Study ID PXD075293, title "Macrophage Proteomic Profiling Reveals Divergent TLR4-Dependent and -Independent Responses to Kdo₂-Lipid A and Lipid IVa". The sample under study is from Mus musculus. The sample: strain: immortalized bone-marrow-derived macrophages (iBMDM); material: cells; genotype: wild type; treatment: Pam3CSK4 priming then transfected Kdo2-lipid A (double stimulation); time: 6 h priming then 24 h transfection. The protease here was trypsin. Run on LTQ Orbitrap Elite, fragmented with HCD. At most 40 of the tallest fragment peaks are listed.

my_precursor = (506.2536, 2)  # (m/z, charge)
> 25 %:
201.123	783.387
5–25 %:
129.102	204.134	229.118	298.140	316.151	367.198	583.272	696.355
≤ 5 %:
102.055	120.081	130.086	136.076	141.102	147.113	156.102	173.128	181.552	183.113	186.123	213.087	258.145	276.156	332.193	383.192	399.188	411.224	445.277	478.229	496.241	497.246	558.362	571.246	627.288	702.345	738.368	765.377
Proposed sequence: DISLSEYK[+57.0215], probability 0.35; DISLSE[+57.0215]YK, probability 0.05; something else, probability 0.60
Positional isomers that this scan does not fully resolve.
Labelled peaks, taking the likeliest candidate: 102.055 -> imm. E | 136.076 -> imm. Y | 186.123 -> y1-H2O | 201.123 -> a2 | 204.134 -> y1 | 229.118 -> b2 | 298.140 -> b3-H2O | 316.151 -> b3 | 367.198 -> y2 | 383.192 -> y6-H2O++ | 411.224 -> b4-H2O | 478.229 -> y3-H2O | 496.241 -> y3 | 497.246 -> prec-H2O++ | 583.272 -> y4 | 696.355 -> y5 | 765.377 -> y6-H2O | 783.387 -> y6